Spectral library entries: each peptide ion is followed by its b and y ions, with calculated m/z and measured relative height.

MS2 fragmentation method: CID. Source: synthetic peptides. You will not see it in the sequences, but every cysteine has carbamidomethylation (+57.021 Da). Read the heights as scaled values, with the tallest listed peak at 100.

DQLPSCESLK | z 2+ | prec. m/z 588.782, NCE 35
(244.093, 35) b2
(260.197, 6) y2
(347.229, 4) y3
(357.177, 30) b3
(362.171, 1) y6(2+)
(410.697, 2) y7(2+)
(454.230, 4) b4
(467.239, 10) y8(2+)
(476.271, 3) y4
(531.268, 21) y9(2+)
(541.262, 8) b5
(636.302, 2) y5
(701.292, 3) b6
(723.334, 4) y6
(820.387, 100) y7
(830.335, 1) b7
(917.367, 4) b8
(933.471, 24) y8
(1030.451, 6) b9
(1061.530, 1) y9

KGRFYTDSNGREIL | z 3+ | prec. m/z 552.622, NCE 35
(186.124, 1) b2
(245.150, 3) b4(2+)
(245.186, 3) y2
(294.179, 2) y5(2+)
(326.682, 3) b5(2+)
(342.225, 1) b3
(351.201, 2) y6(2+)
(374.229, 1) y3
(377.206, 11) b6(2+)
(394.717, 5) y7(2+)
(434.719, 51) b7(2+)
(452.230, 2) y8(2+)
(478.235, 16) b8(2+)
(489.293, 2) b4
(502.754, 1) y9(2+)
(530.330, 7) y4
(535.257, 19) b9(2+)
(563.767, 1) b10(2+)
(584.286, 1) y10(2+)
(587.351, 41) y5
(641.818, 5) b11(2+)
(652.357, 4) b5
(701.394, 30) y6
(706.339, 42) b12(2+)
(735.870, 7) y12(2+)
(753.404, 8) b6
(762.881, 100) b13(2+)
(764.381, 78) y13(2+)
(788.426, 66) y7
(868.431, 8) b7
(903.453, 16) y8
(955.463, 1) b8
(1004.501, 3) y9
(1069.506, 1) b9
(1167.564, 1) y10
(1314.632, 1) y11

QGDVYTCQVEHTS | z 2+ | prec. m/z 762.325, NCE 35
(301.114, 6) b3
(344.156, 11) y3
(400.183, 9) b4
(430.682, 1) y7(2+)
(473.199, 16) y4
(481.206, 1) y8(2+)
(563.246, 19) b5
(572.267, 25) y5
(612.272, 3) y10(2+)
(659.280, 9) b11(2+)
(664.294, 7) b6
(669.785, 6) y11(2+)
(698.296, 4) y12(2+)
(700.326, 38) y6
(709.804, 33) b12(2+)
(824.324, 4) b7
(860.357, 50) y7
(952.383, 5) b8
(961.404, 100) y8
(1051.451, 8) b9
(1124.468, 73) y9
(1180.494, 8) b10
(1223.536, 11) y10
(1317.553, 1) b11
(1338.563, 4) y11
(1395.584, 2) y12

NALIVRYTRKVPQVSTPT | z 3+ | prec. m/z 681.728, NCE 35
(217.118, 14) y2
(299.171, 2) b3
(318.166, 3) y3
(334.216, 1) b6(2+)
(405.198, 1) y4
(412.255, 1) b4
(466.272, 1) b8(2+)
(504.266, 1) y5
(511.324, 1) b5
(544.322, 1) b9(2+)
(607.349, 1) y11(2+)
(608.370, 3) b10(2+)
(632.325, 1) y6
(657.904, 14) b11(2+)
(667.425, 6) b6
(688.880, 1) y12(2+)
(706.430, 1) b12(2+)
(729.378, 4) y7
(766.931, 1) y13(2+)
(770.460, 5) b13(2+)
(816.465, 2) y14(2+)
(819.994, 23) b14(2+)
(828.446, 1) y8
(830.488, 1) b7
(863.510, 11) b15(2+)
(873.007, 3) y15(2+)
(914.034, 100) b16(2+)
(929.549, 4) y16(2+)
(931.536, 1) b8
(956.541, 1) y9
(1087.637, 1) b9
(1213.690, 1) y11
(1215.732, 1) b10

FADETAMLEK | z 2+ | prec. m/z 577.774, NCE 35
(219.113, 31) b2
(276.155, 6) y2
(296.162, 1) y5(2+)
(334.140, 16) b3
(346.686, 1) y6(2+)
(389.239, 14) y3
(463.182, 13) b4
(468.721, 2) y8(2+)
(504.239, 1) y9(2+)
(520.280, 18) y4
(564.230, 7) b5
(591.317, 30) y5
(635.267, 7) b6
(692.365, 48) y6
(766.308, 8) b7
(821.407, 28) y7
(879.392, 6) b8
(936.434, 100) y8
(1007.471, 18) y9
(1008.434, 14) b9

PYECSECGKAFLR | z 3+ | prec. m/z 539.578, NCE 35
(175.119, 1) y1
(218.139, 1) y3(2+)
(253.658, 1) y4(2+)
(261.123, 11) b2
(288.203, 1) y2
(317.705, 1) y5(2+)
(346.216, 2) y6(2+)
(390.166, 6) b3
(426.231, 14) y7(2+)
(435.271, 4) y3
(490.753, 1) y8(2+)
(506.309, 12) y4
(534.269, 5) y9(2+)
(550.197, 2) b4
(556.213, 1) b9(2+)
(591.731, 1) b10(2+)
(614.284, 32) y10(2+)
(634.404, 2) y5
(637.229, 1) b5
(665.266, 1) b11(2+)
(678.805, 100) y11(2+)
(691.425, 5) y6
(721.808, 1) b12(2+)
(760.337, 68) y12(2+)
(766.271, 3) b6
(851.456, 3) y7
(926.302, 1) b7
(980.498, 1) y8
(983.323, 1) b8
(1067.530, 1) y9
(1111.418, 1) b9
(1182.455, 1) b10
(1227.561, 1) y10
(1329.524, 1) b11

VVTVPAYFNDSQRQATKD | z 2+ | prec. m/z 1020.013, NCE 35
(300.192, 2) b3
(363.187, 2) y3
(399.260, 1) b4
(434.225, 1) y4
(496.313, 1) b5
(524.755, 1) y9(2+)
(562.283, 1) y5
(567.350, 1) b6
(655.310, 1) y11(2+)
(718.384, 4) y6
(730.413, 2) b7
(736.842, 2) y12(2+)
(739.375, 1) b13(2+)
(803.405, 3) b14(2+)
(820.887, 100) y14(2+)
(838.923, 1) b15(2+)
(846.443, 2) y7
(870.421, 19) y15(2+)
(877.482, 1) b8
(889.447, 2) b16(2+)
(920.945, 28) y16(2+)
(933.475, 21) y8
(953.495, 9) b17(2+)
(970.479, 3) y17(2+)
(1048.502, 4) y9
(1106.552, 3) b10
(1162.545, 8) y10
(1193.584, 1) b11
(1309.613, 11) y11
(1321.642, 1) b12
(1472.676, 6) y12
(1477.743, 2) b13
(1543.714, 3) y13
(1605.802, 2) b14
(1640.766, 49) y14
(1676.839, 5) b15
(1739.835, 1) y15
(1777.887, 4) b16
(1840.882, 1) y16

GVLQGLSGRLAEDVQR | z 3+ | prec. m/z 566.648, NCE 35
(175.119, 3) y1
(270.181, 9) b3
(303.178, 5) y2
(323.661, 1) y5(2+)
(359.180, 4) y6(2+)
(398.240, 9) b4
(402.246, 11) y3
(415.722, 2) y7(2+)
(434.754, 24) b9(2+)
(455.261, 6) b5
(491.296, 21) b10(2+)
(493.773, 10) y8(2+)
(517.273, 17) y4
(522.283, 55) y9(2+)
(526.814, 52) b11(2+)
(568.345, 1) b6
(591.336, 11) b12(2+)
(622.341, 28) y11(2+)
(646.315, 33) y5
(648.849, 13) b13(2+)
(650.852, 100) y12(2+)
(655.377, 21) b7
(698.383, 17) b14(2+)
(712.399, 8) b8
(714.881, 94) y13(2+)
(717.353, 15) y6
(762.412, 10) b15(2+)
(771.423, 79) y14(2+)
(820.958, 10) y15(2+)
(830.437, 5) y7
(868.500, 2) b9
(981.584, 1) b10
(986.538, 6) y8
(1052.621, 1) b11
(1181.664, 1) b12
(1296.691, 1) b13

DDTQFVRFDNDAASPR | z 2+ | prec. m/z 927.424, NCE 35
(272.172, 1) y2
(332.109, 1) b3
(359.204, 1) y3
(423.191, 1) y8(2+)
(430.241, 1) y4
(460.167, 1) b4
(501.278, 34) y5
(562.754, 1) b9(2+)
(574.776, 1) y10(2+)
(607.236, 1) b5
(616.305, 1) y6
(619.775, 1) b10(2+)
(624.310, 1) y11(2+)
(677.289, 1) b11(2+)
(697.844, 1) y12(2+)
(706.304, 1) b6
(730.348, 33) y7
(748.326, 1) b13(2+)
(761.873, 1) y13(2+)
(791.842, 1) b14(2+)
(812.397, 100) y14(2+)
(840.368, 1) b15(2+)
(845.375, 6) y8
(862.405, 4) b7
(869.911, 39) y15(2+)
(992.443, 6) y9
(1009.474, 5) b8
(1124.501, 34) b9
(1148.544, 1) y10
(1238.544, 4) b10
(1247.613, 1) y11
(1353.571, 29) b11
(1394.681, 1) y12
(1424.608, 1) b12
(1495.645, 2) b13
(1522.740, 1) y13
(1582.677, 2) b14
(1623.787, 1) y14
(1679.730, 1) b15

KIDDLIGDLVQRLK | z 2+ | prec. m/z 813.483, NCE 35
(242.186, 1) b2
(260.197, 1) y2
(357.213, 12) b3
(378.219, 1) b7(2+)
(416.298, 8) y3
(436.272, 1) y7(2+)
(464.782, 1) y8(2+)
(472.240, 23) b4
(492.274, 1) b9(2+)
(521.324, 2) y9(2+)
(544.357, 13) y4
(577.866, 6) y10(2+)
(585.324, 10) b5
(635.380, 14) y11(2+)
(643.425, 12) y5
(683.888, 30) b12(2+)
(692.893, 30) y12(2+)
(698.408, 22) b6
(740.430, 30) b13(2+)
(749.435, 100) y13(2+)
(755.430, 6) b7
(756.509, 77) y6
(870.457, 49) b8
(871.536, 29) y7
(928.557, 79) y8
(983.541, 7) b9
(1041.641, 37) y9
(1082.609, 11) b10
(1154.726, 47) y10
(1210.668, 5) b11
(1269.753, 21) y11
(1366.769, 5) b12
(1384.779, 11) y12
(1479.853, 2) b13
(1497.864, 3) y13

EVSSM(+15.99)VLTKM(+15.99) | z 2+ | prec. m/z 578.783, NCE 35
(166.053, 12) y1
(229.118, 8) b2
(294.148, 53) y2
(304.178, 1) y5(2+)
(316.150, 2) b3
(377.696, 4) y6(2+)
(395.196, 100) y3
(403.182, 2) b4
(421.212, 11) y7(2+)
(464.728, 57) y8(2+)
(496.260, 11) b9(2+)
(508.280, 65) y4
(514.262, 25) y9(2+)
(550.218, 6) b5
(607.348, 25) y5
(649.286, 9) b6
(754.384, 11) y6
(762.370, 27) b7
(841.416, 12) y7
(863.418, 21) b8
(928.448, 40) y8
(991.513, 50) b9

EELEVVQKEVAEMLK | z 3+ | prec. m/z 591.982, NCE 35
(196.122, 1) y3(2+)
(259.092, 3) b2
(260.197, 5) y2
(296.162, 2) y5(2+)
(345.696, 4) y6(2+)
(372.177, 1) b3
(391.237, 15) y3
(410.218, 1) y7(2+)
(474.265, 24) y8(2+)
(478.258, 2) b8(2+)
(501.219, 2) b4
(520.280, 18) y4
(538.294, 14) y9(2+)
(542.780, 5) b9(2+)
(591.317, 1) y5
(592.314, 1) b10(2+)
(600.288, 1) b5
(637.363, 100) y11(2+)
(690.385, 39) y6
(692.354, 2) b12(2+)
(699.356, 1) b6
(701.884, 41) y12(2+)
(758.426, 33) y13(2+)
(814.416, 2) b14(2+)
(819.428, 15) y7
(822.948, 13) y14(2+)
(827.415, 1) b7
(947.523, 8) y8
(955.509, 1) b8
(1075.582, 1) y9
(1084.552, 1) b9
(1183.620, 1) b10
(1383.700, 1) b12

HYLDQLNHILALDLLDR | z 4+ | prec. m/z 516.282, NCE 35
(175.119, 7) y1
(202.119, 1) y3(2+)
(258.661, 9) y4(2+)
(265.124, 1) b4(2+)
(290.146, 37) y2
(301.130, 1) b2
(316.174, 10) y5(2+)
(329.153, 1) b5(2+)
(341.167, 1) b8(3+)
(372.716, 7) y6(2+)
(385.695, 1) b6(2+)
(403.230, 72) y3
(408.235, 1) y7(2+)
(414.214, 1) b3
(440.235, 5) b11(3+)
(442.717, 1) b7(2+)
(464.777, 1) y8(2+)
(469.277, 1) y12(3+)
(477.930, 11) b12(3+)
(511.246, 1) b8(2+)
(529.241, 1) b4
(550.305, 1) y14(3+)
(553.967, 30) b14(3+)
(567.788, 3) b9(2+)
(588.000, 1) y15(3+)
(624.330, 20) b10(2+)
(630.004, 1) b16(3+)
(631.341, 21) y5
(642.355, 1) y16(3+)
(646.870, 1) y11(2+)
(657.299, 1) b5
(659.849, 45) b11(2+)
(703.412, 1) y12(2+)
(716.391, 29) b12(2+)
(744.425, 1) y6
(770.383, 1) b6
(773.904, 100) b13(2+)
(815.462, 1) y7
(830.446, 18) b14(2+)
(884.426, 1) b7
(886.988, 1) b15(2+)
(1041.630, 1) y9

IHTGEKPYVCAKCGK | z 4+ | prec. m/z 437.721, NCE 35
(147.113, 1) y1
(176.603, 1) b3(2+)
(182.586, 1) y3(2+)
(188.437, 1) y5(3+)
(204.134, 1) y2
(205.113, 1) b4(2+)
(246.634, 1) y4(2+)
(251.150, 36) b2
(255.141, 1) b7(3+)
(269.635, 1) b5(2+)
(282.152, 1) y5(2+)
(329.158, 1) y8(3+)
(342.519, 1) b9(3+)
(352.198, 3) b3
(361.509, 93) y9(3+)
(362.167, 93) y6(2+)
(364.165, 3) y3
(382.208, 1) b7(2+)
(395.862, 1) b10(3+)
(404.207, 2) y10(3+)
(409.219, 1) b4
(411.702, 6) y7(2+)
(419.541, 2) b11(3+)
(447.221, 1) y11(3+)
(462.240, 1) b12(3+)
(463.740, 1) b8(2+)
(466.229, 14) y12(3+)
(492.260, 3) y4
(513.274, 2) b9(2+)
(515.583, 1) b13(3+)
(538.262, 10) b5
(541.760, 100) y9(2+)
(545.597, 42) y14(3+)
(563.297, 6) y5
(593.290, 1) b10(2+)
(605.807, 3) y10(2+)
(628.808, 1) b11(2+)
(666.357, 5) b6
(670.328, 1) y11(2+)
(692.856, 1) b12(2+)
(698.839, 3) y12(2+)
(723.328, 4) y6
(749.363, 2) y13(2+)
(763.410, 1) b7
(817.893, 1) y14(2+)
(822.396, 2) y7
(985.459, 1) y8
(1082.512, 1) y9
(1256.609, 1) b11